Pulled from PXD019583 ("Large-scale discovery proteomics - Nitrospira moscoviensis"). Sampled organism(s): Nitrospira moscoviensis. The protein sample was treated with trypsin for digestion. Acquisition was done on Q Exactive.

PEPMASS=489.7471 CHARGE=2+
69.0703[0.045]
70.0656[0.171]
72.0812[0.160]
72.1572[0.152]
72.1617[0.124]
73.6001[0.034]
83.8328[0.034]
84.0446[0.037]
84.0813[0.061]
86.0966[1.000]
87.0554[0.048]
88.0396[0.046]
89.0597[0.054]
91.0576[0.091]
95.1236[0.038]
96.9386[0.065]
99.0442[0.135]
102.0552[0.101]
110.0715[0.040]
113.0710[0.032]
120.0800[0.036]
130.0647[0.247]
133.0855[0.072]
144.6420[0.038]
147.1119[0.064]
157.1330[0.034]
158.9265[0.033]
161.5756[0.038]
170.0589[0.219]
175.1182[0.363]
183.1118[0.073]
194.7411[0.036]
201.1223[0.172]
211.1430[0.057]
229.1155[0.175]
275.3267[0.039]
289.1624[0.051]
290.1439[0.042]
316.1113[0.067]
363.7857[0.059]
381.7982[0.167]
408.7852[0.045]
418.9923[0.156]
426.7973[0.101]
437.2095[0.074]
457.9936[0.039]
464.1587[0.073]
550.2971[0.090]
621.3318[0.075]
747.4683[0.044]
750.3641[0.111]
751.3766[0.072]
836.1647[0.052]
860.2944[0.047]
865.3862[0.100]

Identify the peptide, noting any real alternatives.
1. IDEALFDR, secure, 99%

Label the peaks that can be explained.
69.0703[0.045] n/a
70.0656[0.171] n/a
72.0812[0.160] n/a
72.1572[0.152] n/a
72.1617[0.124] n/a
73.6001[0.034] n/a
83.8328[0.034] n/a
84.0446[0.037] immonium E-H2O
84.0813[0.061] n/a
86.0966[1.000] immonium L/I
87.0554[0.048] n/a
88.0396[0.046] immonium D
89.0597[0.054] n/a
91.0576[0.091] n/a
95.1236[0.038] n/a
96.9386[0.065] n/a
99.0442[0.135] n/a
102.0552[0.101] immonium E
110.0715[0.040] n/a
113.0710[0.032] n/a
120.0800[0.036] immonium F
130.0647[0.247] n/a
133.0855[0.072] n/a
144.6420[0.038] n/a
147.1119[0.064] n/a
157.1330[0.034] n/a
158.9265[0.033] n/a
161.5756[0.038] n/a
170.0589[0.219] n/a
175.1182[0.363] y1
183.1118[0.073] n/a
194.7411[0.036] n/a
201.1223[0.172] a2
211.1430[0.057] n/a
229.1155[0.175] b2
275.3267[0.039] n/a
289.1624[0.051] n/a
290.1439[0.042] y2
316.1113[0.067] internal DEA
363.7857[0.059] n/a
381.7982[0.167] n/a
408.7852[0.045] n/a
418.9923[0.156] n/a
426.7973[0.101] n/a
437.2095[0.074] y3
457.9936[0.039] n/a
464.1587[0.073] n/a
550.2971[0.090] y4
621.3318[0.075] y5
747.4683[0.044] n/a
750.3641[0.111] y6
751.3766[0.072] n/a
836.1647[0.052] n/a
860.2944[0.047] n/a
865.3862[0.100] y7